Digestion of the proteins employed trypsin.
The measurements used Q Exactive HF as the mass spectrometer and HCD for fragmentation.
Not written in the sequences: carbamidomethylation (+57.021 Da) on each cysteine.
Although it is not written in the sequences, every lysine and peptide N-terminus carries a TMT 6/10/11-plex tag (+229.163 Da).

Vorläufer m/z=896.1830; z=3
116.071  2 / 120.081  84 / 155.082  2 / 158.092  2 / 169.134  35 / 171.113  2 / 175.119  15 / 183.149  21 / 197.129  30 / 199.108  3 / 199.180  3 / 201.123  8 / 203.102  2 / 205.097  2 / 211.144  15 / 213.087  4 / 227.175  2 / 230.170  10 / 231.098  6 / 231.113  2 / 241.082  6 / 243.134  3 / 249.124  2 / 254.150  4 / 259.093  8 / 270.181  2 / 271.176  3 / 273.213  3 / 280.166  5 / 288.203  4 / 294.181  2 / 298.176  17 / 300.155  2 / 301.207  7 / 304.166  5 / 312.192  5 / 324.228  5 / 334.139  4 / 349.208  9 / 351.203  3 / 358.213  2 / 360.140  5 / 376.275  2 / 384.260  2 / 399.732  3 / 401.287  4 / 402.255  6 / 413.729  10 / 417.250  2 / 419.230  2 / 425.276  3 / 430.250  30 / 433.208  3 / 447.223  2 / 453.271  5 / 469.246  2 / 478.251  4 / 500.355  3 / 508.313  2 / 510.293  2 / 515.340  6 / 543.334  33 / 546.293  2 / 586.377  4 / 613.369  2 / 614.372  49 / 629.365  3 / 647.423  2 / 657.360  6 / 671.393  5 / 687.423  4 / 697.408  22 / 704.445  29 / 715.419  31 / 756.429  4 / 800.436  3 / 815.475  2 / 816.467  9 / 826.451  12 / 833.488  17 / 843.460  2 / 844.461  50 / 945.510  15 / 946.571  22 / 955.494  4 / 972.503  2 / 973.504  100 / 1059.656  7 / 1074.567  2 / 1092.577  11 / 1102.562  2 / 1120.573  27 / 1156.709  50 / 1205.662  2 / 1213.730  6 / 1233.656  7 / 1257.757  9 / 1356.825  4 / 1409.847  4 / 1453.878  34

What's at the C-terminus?
Arginine, i.e. R.

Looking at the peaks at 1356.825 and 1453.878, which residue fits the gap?
Subtraction gives 97.053, which matches the residue mass of proline (P) (97.053).

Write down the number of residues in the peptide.
22 residues.

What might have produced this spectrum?
#1 AELATEEFLPVTPILEGFVILR (confidence 99%)

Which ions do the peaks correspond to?
120.081 (imm. F), 158.092 (y1-NH3), 169.134 (internal-PV-CO), 171.113 (internal-TP-CO), 175.119 (y1), 183.149 (internal-LP-CO), 197.129 (internal-PV), 199.108 (internal-TP), 199.180 (internal-IL-CO), 201.123 (internal-VT), 203.102 (internal-TE-CO), 205.097 (internal-GF), 211.144 (internal-LP), 213.087 (internal-TE-H2O), 227.175 (internal-IL), 230.170 (tag ion), 231.098 (internal-TE), 241.082 (internal-EE-H2O), 243.134 (internal-EL), 259.093 (internal-EE), 271.176 (y2-NH3), 273.213 (a1), 280.166 (internal-PVT-H2O), 288.203 (y2), 294.181 (internal-TPI-H2O), 298.176 (internal-PVT), 300.155 (internal-LEG), 301.207 (b1), 304.166 (internal-GFV), 312.192 (internal-TPI), 324.228 (internal-PIL), 334.139 (internal-EGF), 358.213 (internal-FLP), 360.140 (internal-TEE), 384.260 (y3-NH3), 401.287 (y3), 402.255 (a2), 417.250 (y7^2+), 425.276 (internal-TPIL), 430.250 (b2), 433.208 (internal-EGFV), 447.223 (internal-LEGF), 453.271 (internal-PILE), 500.355 (y4), 508.313 (internal-PVTPI), 510.293 (internal-PILEG), 515.340 (a3), 543.334 (b3), 586.377 (a4), 614.372 (b4), 647.423 (y5), 657.360 (internal-PILEGF), 687.423 (y6-NH3), 697.408 (b5-H2O), 704.445 (y6), 715.419 (b5), 815.475 (y7-H2O), 816.467 (y7-NH3), 826.451 (b6-H2O), 833.488 (y7), 844.461 (b6), 945.510 (a7), 946.571 (y8), 955.494 (b7-H2O), 973.504 (b7), 1059.656 (y9), 1092.577 (a8), 1102.562 (b8-H2O), 1120.573 (b8), 1156.709 (y10), 1205.662 (a9), 1233.656 (b9), 1257.757 (y11), 1356.825 (y12), 1453.878 (y13)